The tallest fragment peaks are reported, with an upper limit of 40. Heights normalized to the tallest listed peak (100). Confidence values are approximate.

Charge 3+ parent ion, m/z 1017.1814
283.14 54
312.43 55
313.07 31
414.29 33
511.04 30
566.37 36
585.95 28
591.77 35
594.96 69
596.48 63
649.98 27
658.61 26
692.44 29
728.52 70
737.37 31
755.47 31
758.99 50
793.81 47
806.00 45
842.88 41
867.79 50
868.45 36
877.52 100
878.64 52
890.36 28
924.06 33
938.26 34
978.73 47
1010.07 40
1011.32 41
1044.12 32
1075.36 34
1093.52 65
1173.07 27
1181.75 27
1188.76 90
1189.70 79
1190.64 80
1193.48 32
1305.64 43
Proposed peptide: TTIYDRDLDPNPANFQPLTPLTYLDR
Est. probability: 90%
Mods: none; Elemental formula: C137H209N35O44; Monoisotopic mass: 3048.5193 Da; Precursor error: +1.0 ppm; Bonds covered: 7 of 25; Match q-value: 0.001; Protein: 3-methylmercaptopropionyl-CoA ligase (KEC54_23400, A0AAX3WCN0); Residues: 4-29; Protein's organism: Methylorubrum extorquens; Measured neutral mass: 3048.522 Da
Fragment matches: {"877.52": "y7", "1188.76": "y10", "1190.64": "b10", "1189.70": "y10 iso1", "594.96": "y10^2", "1093.52": "b9 or y19^2", "878.64": "y7 iso1", "867.79": "b15^2", "793.81": "b14^2", "978.73": "y8", "1011.32": "precursor-18^3", "566.37": "y4", "692.44": "b12-18^2", "585.95": "y10-18^2", "649.98": "y11-18^2"}

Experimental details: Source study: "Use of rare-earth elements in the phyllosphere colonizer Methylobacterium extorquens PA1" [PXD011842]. Organism(s): Methylorubrum extorquens PA1. The digest was prepared with trypsin. The instrument was Orbitrap Fusion, and the fragmentation method was HCD. Fragments were measured at unit resolution, so match them within 0.5 m/z.